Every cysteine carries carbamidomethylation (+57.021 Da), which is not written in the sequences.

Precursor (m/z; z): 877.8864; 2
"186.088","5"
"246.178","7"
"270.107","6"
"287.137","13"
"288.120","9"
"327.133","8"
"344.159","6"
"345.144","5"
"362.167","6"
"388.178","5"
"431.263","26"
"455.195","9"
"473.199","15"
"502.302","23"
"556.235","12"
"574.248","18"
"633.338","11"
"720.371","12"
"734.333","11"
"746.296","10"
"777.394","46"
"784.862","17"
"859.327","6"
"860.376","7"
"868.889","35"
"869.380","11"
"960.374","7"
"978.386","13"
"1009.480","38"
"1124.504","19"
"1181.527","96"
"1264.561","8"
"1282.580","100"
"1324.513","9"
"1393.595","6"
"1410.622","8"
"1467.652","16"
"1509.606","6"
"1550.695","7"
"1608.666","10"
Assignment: DATGQTGDMTGSMAGQVK, 99%
Modifications: none; Elemental formula: C68H115N21O29S2; Mass error: -1.6 ppm; Measured neutral mass: 1753.758 Da
Peak annotations:
"186.088","5" <int. GQ>
"246.178","7" <y2>
"270.107","6" <b3-H2O>
"287.137","13" <int. TGQ>
"288.120","9" <b3>
"327.133","8" <b4-H2O>
"344.159","6" <int. GQTG>
"345.144","5" <b4>
"362.167","6" <unknown>
"388.178","5" <unknown>
"431.263","26" <y4>
"455.195","9" <b5-H2O>
"473.199","15" <b5>
"502.302","23" <y5>
"556.235","12" <b6-H2O>
"574.248","18" <b6>
"633.338","11" <y6>
"720.371","12" <y7>
"734.333","11" <y15(2+)>
"746.296","10" <b8>
"777.394","46" <y8>
"784.862","17" <y16(2+)>
"859.327","6" <b9-H2O>
"860.376","7" <unknown>
"868.889","35" <precursor-H2O(2+)>
"869.380","11" <precursor-NH3(2+)>
"960.374","7" <b10-H2O>
"978.386","13" <b10>
"1009.480","38" <y10>
"1124.504","19" <y11>
"1181.527","96" <y12>
"1264.561","8" <y13-H2O>
"1282.580","100" <y13>
"1324.513","9" <b14>
"1393.595","6" <y14-NH3>
"1410.622","8" <y14>
"1467.652","16" <y15>
"1509.606","6" <b16>
"1550.695","7" <y16-H2O>
"1608.666","10" <b17>

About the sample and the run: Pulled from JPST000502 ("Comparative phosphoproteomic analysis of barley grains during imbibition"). The study asks how after-ripening, which reduces grain dormancy, changes phosphosignaling in barley embryos during water imbibition. Freshly harvested and after-ripened half-grains were imbibed for 0, 1, 3 and 10 h, and the phosphoproteomes of the dissected embryos were compared. Conditions of this sample: organism: Hordeum vulgare; strain: Golden Promise; material: embryo; extract: phosphopeptide enrichment (HAMMOC, titania). Protein digestion was performed with trypsin. The measurements were made on TripleTOF 5600.